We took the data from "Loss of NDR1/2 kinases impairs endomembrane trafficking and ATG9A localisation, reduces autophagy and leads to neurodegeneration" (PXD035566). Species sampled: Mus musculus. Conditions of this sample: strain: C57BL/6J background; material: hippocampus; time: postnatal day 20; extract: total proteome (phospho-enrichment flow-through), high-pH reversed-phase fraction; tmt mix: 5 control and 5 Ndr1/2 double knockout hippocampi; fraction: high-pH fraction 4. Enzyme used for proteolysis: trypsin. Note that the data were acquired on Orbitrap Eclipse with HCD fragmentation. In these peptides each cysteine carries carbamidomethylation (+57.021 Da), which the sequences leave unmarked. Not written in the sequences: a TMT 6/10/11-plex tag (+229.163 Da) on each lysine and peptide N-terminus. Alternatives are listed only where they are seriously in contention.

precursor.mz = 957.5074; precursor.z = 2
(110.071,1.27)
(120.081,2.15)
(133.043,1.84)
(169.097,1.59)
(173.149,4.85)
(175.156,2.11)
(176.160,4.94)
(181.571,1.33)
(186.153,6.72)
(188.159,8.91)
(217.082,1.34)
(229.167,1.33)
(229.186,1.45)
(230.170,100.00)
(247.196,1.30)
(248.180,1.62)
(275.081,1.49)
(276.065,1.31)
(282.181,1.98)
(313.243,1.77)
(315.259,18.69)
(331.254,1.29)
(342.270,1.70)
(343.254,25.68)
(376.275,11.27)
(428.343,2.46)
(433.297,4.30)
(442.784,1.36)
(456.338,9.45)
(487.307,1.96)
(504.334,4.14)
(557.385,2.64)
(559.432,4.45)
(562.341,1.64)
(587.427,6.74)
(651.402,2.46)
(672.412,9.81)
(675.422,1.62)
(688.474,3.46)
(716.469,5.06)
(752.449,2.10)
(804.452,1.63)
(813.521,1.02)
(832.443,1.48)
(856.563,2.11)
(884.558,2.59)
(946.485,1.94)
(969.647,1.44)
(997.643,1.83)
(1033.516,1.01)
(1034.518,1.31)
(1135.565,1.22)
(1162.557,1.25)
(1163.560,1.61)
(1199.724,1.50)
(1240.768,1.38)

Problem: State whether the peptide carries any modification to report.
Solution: No, there is none to report.

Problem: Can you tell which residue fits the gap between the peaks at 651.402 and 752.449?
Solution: Gap of 101.047 observed, consistent with residue mass 101.048 for threonine (T).

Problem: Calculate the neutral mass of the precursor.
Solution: In daltons, 1913.000, from (m/z − 1.00728) × 2.

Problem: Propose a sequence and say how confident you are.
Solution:
1) LLTDCNSETFQK: 99%

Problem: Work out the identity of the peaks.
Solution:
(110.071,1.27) ?
(120.081,2.15) imm(F)
(133.043,1.84) imm(C(cam))
(169.097,1.59) ?
(173.149,4.85) ?
(175.156,2.11) ?
(176.160,4.94) ?
(181.571,1.33) ?
(186.153,6.72) ?
(188.159,8.91) ?
(217.082,1.34) ?
(229.167,1.33) ?
(229.186,1.45) ?
(230.170,100.00) cleaved tag
(247.196,1.30) ?
(248.180,1.62) ?
(275.081,1.49) ?
(276.065,1.31) ?
(282.181,1.98) ?
(313.243,1.77) ?
(315.259,18.69) a1
(331.254,1.29) ?
(342.270,1.70) ?
(343.254,25.68) b1
(376.275,11.27) y1
(428.343,2.46) a2
(433.297,4.30) ?
(442.784,1.36) ?
(456.338,9.45) b2
(487.307,1.96) y2-NH3
(504.334,4.14) y2
(557.385,2.64) b3
(559.432,4.45) ?
(562.341,1.64) ?
(587.427,6.74) ?
(651.402,2.46) y3
(672.412,9.81) b4
(675.422,1.62) ?
(688.474,3.46) ?
(716.469,5.06) ?
(752.449,2.10) y4
(804.452,1.63) a5
(813.521,1.02) ?
(832.443,1.48) b5
(856.563,2.11) ?
(884.558,2.59) ?
(946.485,1.94) b6
(969.647,1.44) ?
(997.643,1.83) ?
(1033.516,1.01) b7
(1034.518,1.31) ?
(1135.565,1.22) ?
(1162.557,1.25) b8
(1163.560,1.61) b8 M+1
(1199.724,1.50) ?
(1240.768,1.38) ?

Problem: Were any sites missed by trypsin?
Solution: No missed cleavages.

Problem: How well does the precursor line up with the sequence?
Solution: Calculated m/z 957.5058 implies an error of +1.7 ppm.

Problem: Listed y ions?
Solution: y1, y2, y3 and y4.

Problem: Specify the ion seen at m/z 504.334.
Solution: m/z 504.334 represents y2, namely the last 2 residues (QK), charge 1+.